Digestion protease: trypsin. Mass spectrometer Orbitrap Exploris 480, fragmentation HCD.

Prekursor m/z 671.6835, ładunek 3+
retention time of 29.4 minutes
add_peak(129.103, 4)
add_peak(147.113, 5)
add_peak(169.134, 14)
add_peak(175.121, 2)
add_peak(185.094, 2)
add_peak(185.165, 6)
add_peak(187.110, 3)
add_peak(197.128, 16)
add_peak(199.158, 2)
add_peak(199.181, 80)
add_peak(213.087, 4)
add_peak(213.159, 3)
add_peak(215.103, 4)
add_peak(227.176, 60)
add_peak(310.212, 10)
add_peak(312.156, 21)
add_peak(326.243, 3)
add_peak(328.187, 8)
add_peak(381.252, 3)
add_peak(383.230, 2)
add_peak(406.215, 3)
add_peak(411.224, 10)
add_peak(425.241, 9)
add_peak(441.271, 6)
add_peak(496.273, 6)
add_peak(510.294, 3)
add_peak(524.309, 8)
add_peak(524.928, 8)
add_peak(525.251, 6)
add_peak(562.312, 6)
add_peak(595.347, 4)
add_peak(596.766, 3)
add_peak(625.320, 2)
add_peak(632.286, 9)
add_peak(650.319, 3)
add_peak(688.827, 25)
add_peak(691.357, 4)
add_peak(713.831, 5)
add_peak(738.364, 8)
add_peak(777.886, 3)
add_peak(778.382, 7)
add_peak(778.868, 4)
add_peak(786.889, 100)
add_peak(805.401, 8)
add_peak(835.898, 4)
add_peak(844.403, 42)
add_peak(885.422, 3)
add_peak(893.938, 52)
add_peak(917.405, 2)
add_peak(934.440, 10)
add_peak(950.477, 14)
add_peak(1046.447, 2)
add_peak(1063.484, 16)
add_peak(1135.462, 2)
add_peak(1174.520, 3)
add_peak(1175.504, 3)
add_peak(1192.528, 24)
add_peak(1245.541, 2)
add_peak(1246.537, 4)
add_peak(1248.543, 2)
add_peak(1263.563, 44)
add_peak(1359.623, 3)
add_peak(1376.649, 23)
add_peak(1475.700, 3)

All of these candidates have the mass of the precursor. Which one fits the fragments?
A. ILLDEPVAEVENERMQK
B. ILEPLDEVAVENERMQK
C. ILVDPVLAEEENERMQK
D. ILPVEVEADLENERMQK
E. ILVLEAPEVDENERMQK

C

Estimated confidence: 0.99
Fragment assignments:
y1-H2O 129.103
y1 147.113
internal PV-CO 169.134
internal DP-CO 185.094
internal LV-CO 185.165
internal VD-CO 187.110
internal PV 197.128
a2 199.181
internal DP 213.087
internal LV 213.159
internal VD 215.103
b2 227.176
internal PVL 310.212
internal VDP 312.156
b3 326.243
internal LVD 328.187
internal PVLA 381.252
y3 406.215
internal VDPV 411.224
internal LVDP 425.241
b4 441.271
internal PVLAE 510.294
y4 562.312
y9^2 596.766
y10^2 632.286
y11^2 688.827
y5 691.357
y12^2 738.364
y13-H2O^2 777.886
y13-NH3^2 778.382
y13^2 786.889
y6 805.401
y14^2 844.403
y15-NH3^2 885.422
y15^2 893.938
y7 934.440
y16^2 950.477
y8-NH3 1046.447
y8 1063.484
y9-H2O 1174.520
y9-NH3 1175.504
y9 1192.528
y10-H2O 1245.541
y10-NH3 1246.537
y10 1263.563
y11-NH3 1359.623
y11 1376.649